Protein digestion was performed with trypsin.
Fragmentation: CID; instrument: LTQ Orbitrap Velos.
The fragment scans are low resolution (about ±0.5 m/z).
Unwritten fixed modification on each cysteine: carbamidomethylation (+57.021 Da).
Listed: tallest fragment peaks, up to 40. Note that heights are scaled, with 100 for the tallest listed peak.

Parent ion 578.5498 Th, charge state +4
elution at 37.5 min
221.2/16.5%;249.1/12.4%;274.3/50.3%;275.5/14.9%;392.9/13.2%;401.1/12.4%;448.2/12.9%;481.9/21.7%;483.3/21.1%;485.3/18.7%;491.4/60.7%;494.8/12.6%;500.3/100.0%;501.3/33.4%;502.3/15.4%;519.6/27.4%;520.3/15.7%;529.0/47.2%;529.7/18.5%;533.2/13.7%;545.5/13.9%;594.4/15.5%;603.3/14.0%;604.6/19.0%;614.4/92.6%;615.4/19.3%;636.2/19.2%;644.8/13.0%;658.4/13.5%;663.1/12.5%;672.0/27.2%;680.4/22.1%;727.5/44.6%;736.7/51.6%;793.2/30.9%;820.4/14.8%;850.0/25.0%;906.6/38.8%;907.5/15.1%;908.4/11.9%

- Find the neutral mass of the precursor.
  Taking the proton mass 1.00728 off the m/z and then multiplying by 4 gives 2310.170 Da.

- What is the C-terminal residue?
  Residue: arginine (R).

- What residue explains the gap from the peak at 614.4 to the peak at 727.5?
  The residue mass of leucine or isoleucine (L/I) is 113.1, which matches the gap of 113.1.

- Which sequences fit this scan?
  TGDNRKETFVGHELINPEVR
Probability correct: 99%

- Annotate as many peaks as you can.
  y2	274.3
y4	500.3
y5	614.4
y6	727.5
y14^2+	820.4
b11^2+	603.3
b12^2+	672.0
b13^2+	736.7
b13^3+	491.4
b14^2+	793.2
b14^3+	529.0
b16^2+	906.6
y4-NH3	483.3
b11-H2O^2+	594.4
b12-H2O^2+	663.1
y17^3+ or b18^3+	680.4
y4 iso1	501.3
y5 iso1	615.4